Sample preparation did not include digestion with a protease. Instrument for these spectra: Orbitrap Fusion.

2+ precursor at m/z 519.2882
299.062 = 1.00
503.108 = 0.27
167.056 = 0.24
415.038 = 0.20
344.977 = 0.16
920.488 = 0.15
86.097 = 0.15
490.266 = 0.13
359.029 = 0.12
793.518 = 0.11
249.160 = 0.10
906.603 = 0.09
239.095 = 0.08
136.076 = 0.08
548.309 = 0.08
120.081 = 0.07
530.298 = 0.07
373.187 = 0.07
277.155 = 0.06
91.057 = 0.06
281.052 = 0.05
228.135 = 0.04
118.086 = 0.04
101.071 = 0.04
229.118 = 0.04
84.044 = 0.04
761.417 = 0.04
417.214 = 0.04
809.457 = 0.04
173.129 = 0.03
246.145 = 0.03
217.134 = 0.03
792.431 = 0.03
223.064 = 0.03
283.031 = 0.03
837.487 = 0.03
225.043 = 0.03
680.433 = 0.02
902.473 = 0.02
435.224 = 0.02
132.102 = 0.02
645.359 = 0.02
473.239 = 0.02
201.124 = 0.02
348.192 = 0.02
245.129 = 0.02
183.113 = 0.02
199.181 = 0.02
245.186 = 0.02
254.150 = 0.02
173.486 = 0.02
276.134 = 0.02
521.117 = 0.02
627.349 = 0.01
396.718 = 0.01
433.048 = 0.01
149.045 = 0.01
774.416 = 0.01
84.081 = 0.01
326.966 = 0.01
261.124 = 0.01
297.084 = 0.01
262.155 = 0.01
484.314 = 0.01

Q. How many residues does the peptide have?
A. The peptide has 9 residues.

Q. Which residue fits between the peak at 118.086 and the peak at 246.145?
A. The separation is 128.059, consistent with glutamine (Q) at residue mass 128.059.

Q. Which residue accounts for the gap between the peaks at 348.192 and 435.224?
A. Measured gap 87.032 versus residue mass 87.032: a match to serine (S).

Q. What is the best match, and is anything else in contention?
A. YIASLPFQV
Confidence: 99%

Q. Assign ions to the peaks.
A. 920.49 b8, 86.10 imm. L/I, 490.27 y4, 249.16 a2, 136.08 imm. Y, 548.31 b5, 120.08 imm. F, 530.30 b5-H2O, 373.19 internal-PFQ, 277.16 b2, 228.14 y2-H2O, 118.09 y1, 101.07 imm. Q, 229.12 y2-NH3, 84.04 imm. Q-NH3, 761.42 y7, 417.21 b4-H2O, 246.15 y2, 792.43 b7, 902.47 b8-H2O, 435.22 b4, 645.36 b6, 473.24 y4-NH3, 348.19 b3, 627.35 b6-H2O, 774.42 b7-H2O

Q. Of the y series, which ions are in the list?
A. y1, y2, y4 and y7.

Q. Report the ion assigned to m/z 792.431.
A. m/z 792.431, ion b7, the first 7 residues (YIASLPF), charge 1+.

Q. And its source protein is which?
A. Anaphase-promoting complex subunit 1 (ANAPC1, Q9H1A4), residues 169 to 177.

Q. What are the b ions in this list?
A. b2, b3, b4, b5, b6, b7 and b8.